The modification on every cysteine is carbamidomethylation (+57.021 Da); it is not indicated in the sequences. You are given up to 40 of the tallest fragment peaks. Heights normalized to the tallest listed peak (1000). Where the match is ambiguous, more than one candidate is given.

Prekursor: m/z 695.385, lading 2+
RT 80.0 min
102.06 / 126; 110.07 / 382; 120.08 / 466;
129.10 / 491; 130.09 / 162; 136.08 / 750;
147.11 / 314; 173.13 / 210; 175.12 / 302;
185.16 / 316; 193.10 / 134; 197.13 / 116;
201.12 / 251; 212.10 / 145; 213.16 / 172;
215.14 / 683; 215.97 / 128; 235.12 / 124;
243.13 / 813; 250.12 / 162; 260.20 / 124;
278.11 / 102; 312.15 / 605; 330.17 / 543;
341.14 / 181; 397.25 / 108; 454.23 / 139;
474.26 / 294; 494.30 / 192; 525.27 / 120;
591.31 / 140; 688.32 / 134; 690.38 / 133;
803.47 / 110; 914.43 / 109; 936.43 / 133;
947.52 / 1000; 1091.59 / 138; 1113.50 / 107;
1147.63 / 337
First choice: LESLPNEIAYLK
Estimated confidence: 99%
Mods: none
Monoisotopic mass: 1388.7551 Da
Explained intensity: 69%
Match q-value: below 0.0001
Protein match: Leucine-rich repeat protein SHOC-2 (Shoc2, O88520)
Protein positions: 460-471
Observed mass: 1388.755 Da
Explained peaks:
immonium E	102.06
y1-H2O	129.10
y1-NH3	130.09
immonium Y	136.08
y1	147.11
internal SL-CO	173.13
internal SL	201.12
internal PN	212.10
a2	215.14
b2	243.13
y2	260.20
b3-H2O	312.15
b3	330.17
internal PNE	341.14
internal LPNE	454.23
y8++	474.26
y4	494.30
internal PNEIA	525.27
internal PNEIAY	688.32
y8	947.52
y10	1147.63

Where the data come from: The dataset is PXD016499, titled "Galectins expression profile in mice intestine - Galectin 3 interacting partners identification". The sample is from Mus musculus. Experimental condition: strain: C57BL/6; material: jejunum enterocytes. Protease used: trypsin. The technique used to fragment the peptides was HCD.